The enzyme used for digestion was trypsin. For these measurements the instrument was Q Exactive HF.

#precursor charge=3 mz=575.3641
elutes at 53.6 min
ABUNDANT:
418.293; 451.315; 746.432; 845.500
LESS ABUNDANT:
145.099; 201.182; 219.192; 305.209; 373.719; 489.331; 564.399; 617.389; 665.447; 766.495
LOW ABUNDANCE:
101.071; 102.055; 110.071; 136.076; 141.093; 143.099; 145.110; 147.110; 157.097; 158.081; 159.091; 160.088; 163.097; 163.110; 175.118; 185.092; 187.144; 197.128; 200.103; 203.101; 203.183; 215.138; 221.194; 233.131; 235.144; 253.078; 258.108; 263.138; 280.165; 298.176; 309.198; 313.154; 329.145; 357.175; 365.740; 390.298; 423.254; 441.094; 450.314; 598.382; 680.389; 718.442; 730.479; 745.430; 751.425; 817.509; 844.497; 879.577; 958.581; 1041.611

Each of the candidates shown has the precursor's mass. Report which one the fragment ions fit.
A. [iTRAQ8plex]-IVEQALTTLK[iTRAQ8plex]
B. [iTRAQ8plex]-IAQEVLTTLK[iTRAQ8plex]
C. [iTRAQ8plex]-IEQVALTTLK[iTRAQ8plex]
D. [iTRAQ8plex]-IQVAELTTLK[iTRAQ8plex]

Option B.

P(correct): 0.99
Ion assignments:
101.071,Imm-Q
102.055,Imm-E
185.092,int(TT-H2O)
187.144,int(LT-CO)
197.128,int(LT-H2O)
200.103,int(AQ)
203.101,int(TT)
215.138,int(LT)
258.108,int(QE)
305.209,cleaved tag
329.145,int(AQE)
357.175,int(QEV)
390.298,a1+
418.293,b1+
451.315,y1+
489.331,b2+
564.399,y2+
617.389,b3+
665.447,y3+
746.432,b4+
766.495,y4+
817.509,a5+
845.500,b5+
879.577,y5+
958.581,b6+
1041.611,b7-H2O+